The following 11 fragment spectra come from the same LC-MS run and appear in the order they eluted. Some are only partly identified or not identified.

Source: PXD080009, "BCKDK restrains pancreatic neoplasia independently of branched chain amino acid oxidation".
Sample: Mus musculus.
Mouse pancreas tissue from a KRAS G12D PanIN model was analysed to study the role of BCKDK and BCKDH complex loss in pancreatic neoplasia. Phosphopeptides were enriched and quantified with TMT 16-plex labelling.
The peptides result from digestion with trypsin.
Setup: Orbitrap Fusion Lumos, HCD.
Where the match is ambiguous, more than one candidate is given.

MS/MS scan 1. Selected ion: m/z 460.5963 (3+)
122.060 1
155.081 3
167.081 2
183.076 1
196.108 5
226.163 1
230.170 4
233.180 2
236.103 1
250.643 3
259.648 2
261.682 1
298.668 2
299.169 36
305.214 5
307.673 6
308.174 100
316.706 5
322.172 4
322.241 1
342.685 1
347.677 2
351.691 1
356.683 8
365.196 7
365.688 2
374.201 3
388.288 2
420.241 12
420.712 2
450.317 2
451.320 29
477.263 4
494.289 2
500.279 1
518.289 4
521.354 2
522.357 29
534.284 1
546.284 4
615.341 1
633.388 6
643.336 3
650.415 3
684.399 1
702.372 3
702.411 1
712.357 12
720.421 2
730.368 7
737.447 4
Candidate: (tmtpro)-DGS(-h2o)PSQAK(tmtpro)
Conf.: 90%
Interpreted peaks:
y1^2 226.16
y2^2 261.68
whole tag 305.21
b1 420.24
y1 451.32
b2 477.26
a3 518.29
y2 522.36
b3 546.28
a4 615.34
y3-NH3 633.39
b4 643.34
y3 650.42
a5 702.37
b5-H2O 712.36
y4-NH3 720.42
b5 730.37
y4 737.45

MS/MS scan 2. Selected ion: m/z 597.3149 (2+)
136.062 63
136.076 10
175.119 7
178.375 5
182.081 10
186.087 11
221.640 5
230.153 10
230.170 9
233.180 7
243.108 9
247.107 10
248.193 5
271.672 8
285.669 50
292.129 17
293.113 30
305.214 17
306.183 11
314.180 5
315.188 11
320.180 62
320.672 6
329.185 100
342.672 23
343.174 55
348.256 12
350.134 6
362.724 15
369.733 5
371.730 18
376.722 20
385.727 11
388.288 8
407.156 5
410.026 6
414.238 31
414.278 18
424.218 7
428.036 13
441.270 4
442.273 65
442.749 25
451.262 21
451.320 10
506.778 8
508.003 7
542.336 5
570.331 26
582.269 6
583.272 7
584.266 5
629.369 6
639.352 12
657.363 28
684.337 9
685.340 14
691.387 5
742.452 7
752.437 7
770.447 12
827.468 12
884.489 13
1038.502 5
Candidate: (tmtpro)-HQSLGGQY
Conf.: 99%
Interpreted peaks:
immonium Y 136.08
y1 182.08
internal-GGQ 243.11
y2-H2O 292.13
y2-NH3 293.11
whole tag 305.21
y3-NH3 350.13
b4-H2O^2 376.72
b4^2 385.73
y4-NH3 407.16
b5^2 414.24
a1 414.28
b1 442.27
b6^2 442.75
b7^2 506.78
a2 542.34
b2 570.33
a3 629.37
b3-H2O 639.35
b3 657.36
a4 742.45
b4-H2O 752.44
b4 770.45
b5 827.47
b6 884.49

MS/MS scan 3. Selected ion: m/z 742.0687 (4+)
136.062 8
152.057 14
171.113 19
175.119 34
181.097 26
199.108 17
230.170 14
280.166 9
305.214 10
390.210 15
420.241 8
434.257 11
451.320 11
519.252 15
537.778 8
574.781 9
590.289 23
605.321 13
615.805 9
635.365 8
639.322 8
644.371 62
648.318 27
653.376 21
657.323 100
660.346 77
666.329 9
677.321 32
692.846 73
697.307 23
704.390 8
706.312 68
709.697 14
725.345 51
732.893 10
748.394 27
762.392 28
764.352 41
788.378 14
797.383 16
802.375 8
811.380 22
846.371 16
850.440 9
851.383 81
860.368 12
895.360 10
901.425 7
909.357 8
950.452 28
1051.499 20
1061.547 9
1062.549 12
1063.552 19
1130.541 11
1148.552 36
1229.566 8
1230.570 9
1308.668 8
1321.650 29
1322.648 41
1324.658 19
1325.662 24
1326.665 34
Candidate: (tmtpro)-EQGT(ph)ESRSS(ph)T(ph)PLPTVSSSAENTR
Conf.: 30%
Lower-ranked matches: (tmtpro)-EQGT(ph)ESRS(ph)ST(ph)PLPTVSSSAENTR (confidence 25%); (tmtpro)-EQGT(ph)ESRS(ph)S(ph)TPLPTVSSSAENTR (confidence 15%); (tmtpro)-EQGTES(ph)RSS(ph)T(ph)PLPTVSSSAENTR (confidence 5%); something else (confidence 25%)
The doubt is over which residue is modified.
Interpreted peaks, taking the likeliest candidate:
y1 175.12
whole tag 305.21
y3 390.21
b1 434.26
y4 519.25
b7-H3PO4^2 537.78
y11^2 574.78
y5 590.29
y6 677.32
y7 764.35
y8 851.38
b12-H3PO4^2 860.37
b12^2 909.36
y9 950.45
y10 1051.50
y11-H2O 1130.54
y11 1148.55

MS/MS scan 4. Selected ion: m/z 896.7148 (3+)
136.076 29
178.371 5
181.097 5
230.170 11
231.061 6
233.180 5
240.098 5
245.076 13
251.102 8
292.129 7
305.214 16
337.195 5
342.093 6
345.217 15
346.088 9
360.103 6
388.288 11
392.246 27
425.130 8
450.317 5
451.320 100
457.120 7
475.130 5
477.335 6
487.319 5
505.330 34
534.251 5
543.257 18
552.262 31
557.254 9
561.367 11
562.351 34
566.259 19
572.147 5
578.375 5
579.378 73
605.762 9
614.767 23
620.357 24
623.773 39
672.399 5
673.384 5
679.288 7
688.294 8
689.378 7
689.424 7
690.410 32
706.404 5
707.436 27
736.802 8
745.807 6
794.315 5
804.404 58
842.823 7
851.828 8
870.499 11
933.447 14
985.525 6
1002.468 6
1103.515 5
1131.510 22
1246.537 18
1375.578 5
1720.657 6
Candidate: unidentified

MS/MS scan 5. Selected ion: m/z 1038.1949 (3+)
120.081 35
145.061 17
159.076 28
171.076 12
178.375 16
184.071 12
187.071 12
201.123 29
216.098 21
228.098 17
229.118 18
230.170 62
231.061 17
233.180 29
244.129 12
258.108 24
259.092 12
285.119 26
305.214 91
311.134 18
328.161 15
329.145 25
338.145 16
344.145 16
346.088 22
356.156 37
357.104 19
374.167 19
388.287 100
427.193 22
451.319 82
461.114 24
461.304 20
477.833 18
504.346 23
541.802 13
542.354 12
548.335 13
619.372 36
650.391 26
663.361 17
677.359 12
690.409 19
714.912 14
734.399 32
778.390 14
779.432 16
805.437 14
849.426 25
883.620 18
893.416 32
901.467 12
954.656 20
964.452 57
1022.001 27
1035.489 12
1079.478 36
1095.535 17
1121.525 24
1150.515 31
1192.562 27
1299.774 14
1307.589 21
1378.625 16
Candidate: (tmtpro)-VFQS(ph)STSQEQVYNDC(cam)AK(tmtpro)K(tmtpro) at M+1
Conf.: 15%
Lower-ranked matches: (tmtpro)-VFQSS(ph)TSQEQVYNDC(cam)AK(tmtpro)K(tmtpro) at M+1 (confidence 10%); something else (confidence 75%)
The doubt is over which residue is modified.
Interpreted peaks, taking the likeliest candidate:
immonium F 120.08
whole tag 305.21
y1 451.32
y3^2 477.83
y2 883.62
y3 954.66
b7 1121.53
b9 1378.63

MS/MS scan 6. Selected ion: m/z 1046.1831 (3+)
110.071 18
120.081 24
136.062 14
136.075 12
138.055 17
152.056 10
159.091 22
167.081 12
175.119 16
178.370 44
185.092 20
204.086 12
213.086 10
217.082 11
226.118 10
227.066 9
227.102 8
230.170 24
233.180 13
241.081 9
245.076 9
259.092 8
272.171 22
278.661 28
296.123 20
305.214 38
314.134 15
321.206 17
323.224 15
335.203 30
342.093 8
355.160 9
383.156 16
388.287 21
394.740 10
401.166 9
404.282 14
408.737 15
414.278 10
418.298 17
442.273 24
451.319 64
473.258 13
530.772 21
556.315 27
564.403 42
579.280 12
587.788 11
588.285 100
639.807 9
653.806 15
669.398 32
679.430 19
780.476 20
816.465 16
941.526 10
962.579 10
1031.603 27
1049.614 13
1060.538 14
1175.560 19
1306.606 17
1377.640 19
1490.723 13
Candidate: (tmtpro)-HNLFEDN(deam)MALPSES(ph)VSSLTDLK(tmtpro)
Conf.: 90%
Interpreted peaks:
immonium H 110.07
immonium F 120.08
internal-PS-H2O 167.08
internal-PS 185.09
internal-SE 217.08
internal-ED-H2O 227.07
internal-ED 245.08
b2^2 278.66
internal-PSE-H2O 296.12
whole tag 305.21
internal-PSE 314.13
b3^2 335.20
b4^2 408.74
a1 414.28
b1 442.27
y1 451.32
b5^2 473.26
b6^2 530.77
b2 556.32
y2 564.40
b7-H2O^2 579.28
b7^2 588.29
b8^2 653.81
b3 669.40
y3 679.43
y4 780.48
b4 816.47
y6-H2O 962.58
y7-H2O 1049.61
b6 1060.54
b7 1175.56
b8 1306.61
b9 1377.64
b10 1490.72

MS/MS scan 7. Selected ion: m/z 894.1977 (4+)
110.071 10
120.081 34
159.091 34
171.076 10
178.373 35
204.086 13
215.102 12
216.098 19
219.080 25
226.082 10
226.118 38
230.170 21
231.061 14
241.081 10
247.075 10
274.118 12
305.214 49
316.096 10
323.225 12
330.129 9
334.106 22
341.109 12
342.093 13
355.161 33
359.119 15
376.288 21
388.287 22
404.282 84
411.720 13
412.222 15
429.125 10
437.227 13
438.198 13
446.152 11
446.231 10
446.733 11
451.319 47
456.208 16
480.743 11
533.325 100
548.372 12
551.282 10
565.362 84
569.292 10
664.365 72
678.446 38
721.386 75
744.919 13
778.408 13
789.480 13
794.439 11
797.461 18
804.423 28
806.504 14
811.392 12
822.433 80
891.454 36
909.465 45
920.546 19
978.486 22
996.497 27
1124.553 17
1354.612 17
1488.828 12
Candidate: (tmtpro)-VEMGTSSQN(deam)DVDMSWIPQETLNQINK(tmtpro)
Conf.: 90%
Interpreted peaks:
immonium W 159.09
internal-DV 215.10
internal-SQ 216.10
internal-MS 219.08
internal-PQ 226.12
internal-N(deam)D 231.06
internal-DM 247.08
internal-SW 274.12
whole tag 305.21
internal-DMS-H2O 316.10
internal-N(deam)DV 330.13
internal-DMS 334.11
internal-PQE 355.16
internal-QN(deam)D 359.12
a1 376.29
b1 404.28
internal-SQN(deam)D 446.15
y1 451.32
internal-PQET 456.21
b2 533.33
y2 565.36
internal-PQETL 569.29
b3 664.37
y3 678.45
b4 721.39
y10^2 744.92
y4-NH3 789.48
a5 794.44
b5-H2O 804.42
y4 806.50
b5 822.43
b6-H2O 891.45
b6 909.47
y5 920.55
b7-H2O 978.49
b7 996.50
b8 1124.55
b10 1354.61
y10 1488.83

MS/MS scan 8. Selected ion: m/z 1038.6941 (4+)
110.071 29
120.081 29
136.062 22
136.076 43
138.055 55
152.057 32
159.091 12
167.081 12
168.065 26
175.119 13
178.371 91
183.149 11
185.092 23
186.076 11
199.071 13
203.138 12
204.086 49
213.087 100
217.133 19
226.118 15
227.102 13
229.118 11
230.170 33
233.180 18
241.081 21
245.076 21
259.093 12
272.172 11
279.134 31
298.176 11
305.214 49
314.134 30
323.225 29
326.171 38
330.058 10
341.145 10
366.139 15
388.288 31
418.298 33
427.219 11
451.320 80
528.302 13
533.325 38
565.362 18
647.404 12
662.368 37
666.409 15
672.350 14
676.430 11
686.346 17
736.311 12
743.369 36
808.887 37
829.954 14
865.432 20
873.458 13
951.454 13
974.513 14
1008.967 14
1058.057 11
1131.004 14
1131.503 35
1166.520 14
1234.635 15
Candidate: (tmtpro)-IDEPNTPYHNMIGDDEDAY(ph)SDSEGNEVMTPDILA
Conf.: 35%
Lower-ranked matches: (tmtpro)-IDEPNTPYHNMIGDDEDAYSDSEGNEVMT(ph)PDILA (confidence 30%); (tmtpro)-IDEPNTPYHNMIGDDEDAYSDS(ph)EGNEVMTPDILA (confidence 15%); (tmtpro)-IDEPNTPYHNMIGDDEDAYS(ph)DSEGNEVMTPDILA (confidence 10%)
The doubt is over which residue is modified.
Interpreted peaks, taking the likeliest candidate:
immonium H 110.07
immonium Y 136.08
y2 203.14
whole tag 305.21
internal-TPD 314.13
internal-PDI 326.17
internal-EPN 341.15
b1 418.30
internal-TPDI 427.22
y5 528.30
b2 533.33
b3 662.37
b9^2 686.35
b10^2 743.37
b11^2 808.89
b12^2 865.43
b5 873.46
b14^2 951.45
b6 974.51
b15^2 1008.97
b17^2 1131.00
b17^2 M+1 1131.50
b18^2 1166.52
b8 1234.64

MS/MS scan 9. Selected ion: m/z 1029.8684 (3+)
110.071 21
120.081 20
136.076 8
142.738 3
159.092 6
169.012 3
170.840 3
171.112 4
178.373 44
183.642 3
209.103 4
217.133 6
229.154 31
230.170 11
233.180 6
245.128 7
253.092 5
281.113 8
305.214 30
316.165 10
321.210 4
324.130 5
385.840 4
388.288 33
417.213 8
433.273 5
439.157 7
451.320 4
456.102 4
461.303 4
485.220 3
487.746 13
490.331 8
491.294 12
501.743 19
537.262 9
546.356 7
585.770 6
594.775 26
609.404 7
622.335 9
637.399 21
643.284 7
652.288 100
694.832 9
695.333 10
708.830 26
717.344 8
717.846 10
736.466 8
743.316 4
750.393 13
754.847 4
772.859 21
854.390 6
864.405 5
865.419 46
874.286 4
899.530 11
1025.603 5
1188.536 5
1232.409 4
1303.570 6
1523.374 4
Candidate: (tmtpro)-WMGADHADDLQYVFGK(tmtpro)PFATPL
Conf.: 99%
Interpreted peaks:
immonium H 110.07
immonium F 120.08
immonium Y 136.08
immonium W 159.09
internal-HA 209.10
internal-PF-CO 217.13
y2 229.15
internal-PF 245.13
internal-DH 253.09
whole tag 305.21
internal-PFA 316.17
internal-ADH 324.13
internal-PFAT 417.21
internal-DHAD 439.16
internal-GK(tmtpro) 490.33
b1 491.29
b6^2 501.74
b7^2 537.26
b8-H2O^2 585.77
b8^2 594.78
b2 622.34
internal-FGK(tmtpro) 637.40
b9-H2O^2 643.28
b9^2 652.29
b10^2 708.83
internal-VFGK(tmtpro) 736.47
b4 750.39
b11^2 772.86
b12^2 854.39
b5 865.42
b8 1188.54
b9 1303.57

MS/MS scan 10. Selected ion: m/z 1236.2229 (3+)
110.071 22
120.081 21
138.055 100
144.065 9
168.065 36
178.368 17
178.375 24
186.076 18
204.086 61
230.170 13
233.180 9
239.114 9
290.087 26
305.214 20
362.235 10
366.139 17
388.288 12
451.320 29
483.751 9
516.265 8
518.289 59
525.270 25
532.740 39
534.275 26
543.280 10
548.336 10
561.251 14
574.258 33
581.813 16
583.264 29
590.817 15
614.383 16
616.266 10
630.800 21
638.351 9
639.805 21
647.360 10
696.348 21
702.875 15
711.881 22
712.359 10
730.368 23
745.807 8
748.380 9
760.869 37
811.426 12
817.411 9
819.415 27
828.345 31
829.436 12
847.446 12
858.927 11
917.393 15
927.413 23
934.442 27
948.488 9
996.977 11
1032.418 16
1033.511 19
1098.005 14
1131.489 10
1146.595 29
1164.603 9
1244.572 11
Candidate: (tmtpro)-GSS(ph)PDVHTLLEITEESDAVLVDK(tmtpro)S(ph)DS(ph)D
Conf.: 85%
Lower-ranked matches: (tmtpro)-GS(ph)SPDVHTLLEITEESDAVLVDK(tmtpro)S(ph)DS(ph)D (confidence 15%)
The doubt is over which residue is modified.
Interpreted peaks, taking the likeliest candidate:
immonium H 110.07
internal-HT 239.11
whole tag 305.21
b1 362.24
b7-H3PO4^2 483.75
b3-H3PO4 518.29
b7^2 532.74
b8-H3PO4^2 534.28
internal-DK(tmtpro) 548.34
b8-H2O^2 574.26
b8^2 583.26
b9-H3PO4^2 590.82
b3 616.27
b9-H2O^2 630.80
b9^2 639.81
b10-H3PO4^2 647.36
b10^2 696.35
b11-H3PO4^2 711.88
b5-H3PO4 730.37
b11^2 760.87
b12^2 817.41
b5 828.35
b6-H3PO4 829.44
b13-H2O^2 858.93
y5-H3PO4 917.39
b6 927.41
b15^2 996.98
y6-H3PO4 1032.42
b17^2 1098.01
y7-H3PO4 1131.49
y8-H3PO4 1244.57

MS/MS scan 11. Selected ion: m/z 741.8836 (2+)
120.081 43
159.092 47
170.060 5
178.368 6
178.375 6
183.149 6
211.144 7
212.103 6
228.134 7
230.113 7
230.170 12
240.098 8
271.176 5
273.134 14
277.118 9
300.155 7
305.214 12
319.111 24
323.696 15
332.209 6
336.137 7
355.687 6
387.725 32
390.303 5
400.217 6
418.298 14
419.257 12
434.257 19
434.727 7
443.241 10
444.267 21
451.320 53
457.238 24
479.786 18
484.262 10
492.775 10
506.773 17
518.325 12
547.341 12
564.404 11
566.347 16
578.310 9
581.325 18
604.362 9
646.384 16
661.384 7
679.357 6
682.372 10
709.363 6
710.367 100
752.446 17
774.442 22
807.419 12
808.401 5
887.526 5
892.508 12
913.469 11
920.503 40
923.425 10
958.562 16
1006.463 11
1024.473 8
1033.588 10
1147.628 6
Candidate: (tmtpro)-EFEPLLNWM
Conf.: 99%
Interpreted peaks:
immonium F 120.08
immonium W 159.09
whole tag 305.21
y2 336.14
b1 434.26
b2 581.33
a3 682.37
b3 710.37
b4 807.42
a5 892.51
b5 920.50
b6 1033.59
b7 1147.63